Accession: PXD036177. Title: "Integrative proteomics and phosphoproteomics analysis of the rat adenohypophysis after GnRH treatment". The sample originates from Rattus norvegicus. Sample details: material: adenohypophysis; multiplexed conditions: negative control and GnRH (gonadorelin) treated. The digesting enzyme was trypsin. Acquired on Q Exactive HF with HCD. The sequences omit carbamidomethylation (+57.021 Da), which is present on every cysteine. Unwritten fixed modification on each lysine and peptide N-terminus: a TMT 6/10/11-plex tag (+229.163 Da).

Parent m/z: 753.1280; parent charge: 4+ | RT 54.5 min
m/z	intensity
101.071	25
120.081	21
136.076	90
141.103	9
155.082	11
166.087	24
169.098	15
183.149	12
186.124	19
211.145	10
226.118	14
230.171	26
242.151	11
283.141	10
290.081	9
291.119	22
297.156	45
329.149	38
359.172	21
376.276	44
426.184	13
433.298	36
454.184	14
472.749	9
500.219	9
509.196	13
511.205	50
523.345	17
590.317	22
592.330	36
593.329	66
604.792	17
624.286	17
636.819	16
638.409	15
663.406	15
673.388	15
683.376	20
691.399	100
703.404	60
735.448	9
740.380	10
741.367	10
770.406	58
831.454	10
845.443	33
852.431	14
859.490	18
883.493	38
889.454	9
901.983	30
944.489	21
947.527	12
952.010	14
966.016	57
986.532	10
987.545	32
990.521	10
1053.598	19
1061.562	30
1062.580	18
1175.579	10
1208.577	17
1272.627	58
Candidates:
* SLCIPFNPLCELQPGAMCVCGK [90%]
Modifications: only the fixed ones
Elemental formula: C124[13C]8H215N31[15N]2O36S5
Theoretical neutral mass: 3008.4820 Da
Mass error: +0.3 ppm
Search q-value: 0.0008
Neutral mass: 3008.483 Da
Explained peaks:
101.071	25	immonium Q
120.081	21	immonium F
136.076	90	?
141.103	9	?
155.082	11	?
166.087	24	?
169.098	15	?
183.149	12	?
186.124	19	?
211.145	10	?
226.118	14	internal PGA
230.171	26	whole tag
242.151	11	?
283.141	10	internal QPG
290.081	9	?
291.119	22	?
297.156	45	?
329.149	38	?
359.172	21	internal PFN
376.276	44	y1
426.184	13	?
433.298	36	y2
454.184	14	?
472.749	9	?
500.219	9	internal PLCE
509.196	13	?
511.205	50	?
523.345	17	?
590.317	22	b3
592.330	36	?
593.329	66	y3
604.792	17	y9 2+
624.286	17	?
636.819	16	?
638.409	15	?
663.406	15	?
673.388	15	?
683.376	20	?
691.399	100	?
703.404	60	b4
735.448	9	?
740.380	10	?
741.367	10	?
770.406	58	?
831.454	10	?
845.443	33	?
852.431	14	y5
859.490	18	?
883.493	38	?
889.454	9	?
901.983	30	?
944.489	21	?
947.527	12	b6
952.010	14	?
966.016	57	?
986.532	10	?
987.545	32	?
990.521	10	?
1053.598	19	?
1061.562	30	b7
1062.580	18	?
1175.579	10	?
1208.577	17	y9
1272.627	58	?